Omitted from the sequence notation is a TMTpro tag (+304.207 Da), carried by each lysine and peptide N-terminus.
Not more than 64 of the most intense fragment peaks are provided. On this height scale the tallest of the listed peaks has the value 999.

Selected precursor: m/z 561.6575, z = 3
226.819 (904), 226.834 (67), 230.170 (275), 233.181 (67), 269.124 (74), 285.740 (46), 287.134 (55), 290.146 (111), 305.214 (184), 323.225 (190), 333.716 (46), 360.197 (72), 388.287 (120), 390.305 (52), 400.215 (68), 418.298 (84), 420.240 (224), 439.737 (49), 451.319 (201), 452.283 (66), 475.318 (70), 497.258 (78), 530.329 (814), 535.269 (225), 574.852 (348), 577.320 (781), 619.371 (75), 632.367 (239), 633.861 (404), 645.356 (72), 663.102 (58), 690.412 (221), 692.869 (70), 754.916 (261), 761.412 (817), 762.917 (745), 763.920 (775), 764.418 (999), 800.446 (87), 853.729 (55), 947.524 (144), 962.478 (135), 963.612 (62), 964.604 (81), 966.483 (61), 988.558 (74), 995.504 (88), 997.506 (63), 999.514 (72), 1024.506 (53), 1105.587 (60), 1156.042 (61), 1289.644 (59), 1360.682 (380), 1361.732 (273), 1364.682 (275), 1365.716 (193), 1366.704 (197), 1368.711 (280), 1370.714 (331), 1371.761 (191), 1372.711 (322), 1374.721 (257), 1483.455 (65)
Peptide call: DDAKDLIER
Chance of being right: 0.99
Modified residues: only the fixed ones | Calculated mass: 1681.9496 Da | Explained intensity: 29% | Cleavages seen: 7 of 8 | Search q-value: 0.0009 | From protein: DNA ligase (ligA, Q6MRL9)
Annotation: 287.134: y(2)-NH3, 305.214: intact tag, 400.215: y(3)-NH3, 420.240: b(1), 530.329: y(4), 535.269: b(2), 574.852: y(7)++, 577.320: b(5)++, 619.371: internal DAK, 632.367: y(8)++, 633.861: b(6)++, 645.356: y(5), 690.412: b(7)++, 754.916: b(8)++

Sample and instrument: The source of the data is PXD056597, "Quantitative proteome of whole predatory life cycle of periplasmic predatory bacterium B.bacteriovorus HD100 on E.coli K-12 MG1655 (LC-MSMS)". The sample material stems from Bdellovibrio bacteriovorus HD100. Experimental condition: strain: HD100 and K-12 MG1655; material: cell pellet; genotype: wild type; medium: Ca/HEPES buffer. The proteins were cleaved with trypsin. Recorded on Orbitrap Fusion Lumos.